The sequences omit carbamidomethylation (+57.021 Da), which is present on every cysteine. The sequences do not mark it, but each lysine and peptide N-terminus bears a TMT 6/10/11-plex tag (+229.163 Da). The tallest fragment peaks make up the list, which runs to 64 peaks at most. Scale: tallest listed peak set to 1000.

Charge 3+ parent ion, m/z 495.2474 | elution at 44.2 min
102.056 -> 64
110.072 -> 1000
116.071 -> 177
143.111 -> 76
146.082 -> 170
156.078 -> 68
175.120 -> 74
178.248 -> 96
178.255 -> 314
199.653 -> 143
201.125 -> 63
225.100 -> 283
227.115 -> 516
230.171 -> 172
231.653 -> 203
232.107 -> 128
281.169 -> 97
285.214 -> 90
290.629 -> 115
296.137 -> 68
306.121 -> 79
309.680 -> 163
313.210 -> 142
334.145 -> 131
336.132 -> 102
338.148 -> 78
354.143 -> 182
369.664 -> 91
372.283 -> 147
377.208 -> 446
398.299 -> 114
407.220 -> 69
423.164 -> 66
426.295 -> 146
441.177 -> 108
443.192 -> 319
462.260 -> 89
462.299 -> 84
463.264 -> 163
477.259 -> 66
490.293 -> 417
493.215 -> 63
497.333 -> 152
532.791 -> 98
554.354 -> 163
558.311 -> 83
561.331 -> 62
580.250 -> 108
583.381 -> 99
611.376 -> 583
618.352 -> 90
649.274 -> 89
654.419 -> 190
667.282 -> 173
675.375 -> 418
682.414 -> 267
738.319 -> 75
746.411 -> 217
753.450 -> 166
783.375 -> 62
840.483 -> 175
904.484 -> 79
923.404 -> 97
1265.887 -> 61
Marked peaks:
227.115: y2
443.192: y4
580.250: y5
290.629: y5 2+
667.282: y6
334.145: y6 2+
738.319: y7
369.664: y7 2+
923.404: y10
377.208: b1
490.293: b2
561.331: b3
618.352: b4
675.375: b5
746.411: b6
904.484: b8
338.148: y3-H2O
649.274: y6-H2O
426.295: b2-CH4SO
497.333: b3-CH4SO
554.354: b4-CH4SO
611.376: b5-CH4SO
682.414: b6-CH4SO
753.450: b7-CH4SO
840.483: b8-CH4SO
462.299: a2
225.100: internal-SH
296.137: internal-ASH
336.132: internal-HSE-H2O
354.143: internal-HSE
441.177: internal-SHSE
102.056: imm. E
110.072: imm. H
230.171: intact tag
Candidate: M[Oxidation]IAGGAASHSEHA
Confidence: very strong
Modifications: oxidation on M1 | Theoretical neutral mass: 1482.7088 Da | Mass error: +7.8 ppm | Explained intensity: 68% | Bonds covered: 10 of 12 | Protein's organism: Desulfitobacterium hafniense | Termini: one end was not made by the enzyme

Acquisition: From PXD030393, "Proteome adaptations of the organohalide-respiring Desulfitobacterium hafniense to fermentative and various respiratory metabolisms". The sample material stems from Desulfitobacterium hafniense DCB-2. Recorded for this sample: strain: DCB-2; material: cells; extract: OFF-Gel peptide fraction; fraction: 08. The digesting enzyme was trypsin. Peptides were fragmented with HCD and the spectra were recorded on Orbitrap Fusion Lumos.